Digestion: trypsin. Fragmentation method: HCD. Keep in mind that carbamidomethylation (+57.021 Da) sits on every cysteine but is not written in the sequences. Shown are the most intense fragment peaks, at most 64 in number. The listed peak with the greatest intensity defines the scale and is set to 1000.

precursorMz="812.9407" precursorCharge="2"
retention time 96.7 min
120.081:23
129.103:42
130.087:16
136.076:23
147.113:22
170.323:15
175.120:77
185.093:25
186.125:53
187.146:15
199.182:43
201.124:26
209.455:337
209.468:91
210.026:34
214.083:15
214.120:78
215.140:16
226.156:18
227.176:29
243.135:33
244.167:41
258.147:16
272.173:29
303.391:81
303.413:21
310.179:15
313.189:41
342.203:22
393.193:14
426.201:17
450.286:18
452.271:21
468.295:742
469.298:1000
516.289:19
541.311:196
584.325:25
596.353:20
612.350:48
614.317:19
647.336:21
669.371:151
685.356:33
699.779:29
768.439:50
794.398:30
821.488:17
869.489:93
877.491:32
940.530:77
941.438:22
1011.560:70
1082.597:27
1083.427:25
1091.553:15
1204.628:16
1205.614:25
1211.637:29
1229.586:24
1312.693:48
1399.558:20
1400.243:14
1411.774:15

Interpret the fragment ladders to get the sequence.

Precursor record: m/z 812.9407 | charge 2+ | neutral mass 1623.867 Da.

Beginning at water plus a proton (19.018), read the y ions from the C-terminus:
y1 175.120: +156.102 = R
y(n) 541.311: +366.191 = unidentified residues
y(n) 612.350: +71.039 = A
y(n) 669.371: +57.021 = G
y(n) 768.439: +99.068 = V
y(n) 869.489: +101.050 = T
y(n) 940.530: +71.041 = A
y(n) 1011.560: +71.030 = A
y(n) 1082.597: +71.037 = A
y(n) 1211.637: +129.040 = E
y(n) 1312.693: +101.056 = T
y(n) 1411.774: +99.081 = V
MH+ exceeds the last y ion by 213.10, corresponding to a gap that may be N + V (this step gives no order)

b ladder, starting at 1.007 for a proton, read from the N-terminus:
b2 214.120: +213.113 = a gap that may be G + R, or N + V (this step gives no order)
b3 313.189: +99.069 = V
b(n) 614.317: +301.128 = unidentified residues
b(n) 685.356: +71.039 = A

Reading, N- to C-terminus: [213.113 Da]VTEAAATVGA[366.191 Da]R (unresolved stretches are given as masses).

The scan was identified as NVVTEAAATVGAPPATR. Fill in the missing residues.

213.113 = NV (calculated 213.111)
366.191 = PPAT (calculated 366.190)
The peptide's calculated mass is 1623.858 Da.

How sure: very strong
Interpreted peaks: 541.311 = y5, 669.371 = y7, 869.489 = y9, 214.120 = b2, 175.120 = y1, 940.530 = y10, 1011.560 = y11, 186.125 = a2, 768.439 = y8, 612.350 = y6, 1312.693 = y14, 313.189 = b3, 685.356 = b7, 1211.637 = y13, 1082.597 = y12, 614.317 = b6, 258.147 = internal TVG, 1411.774 = y15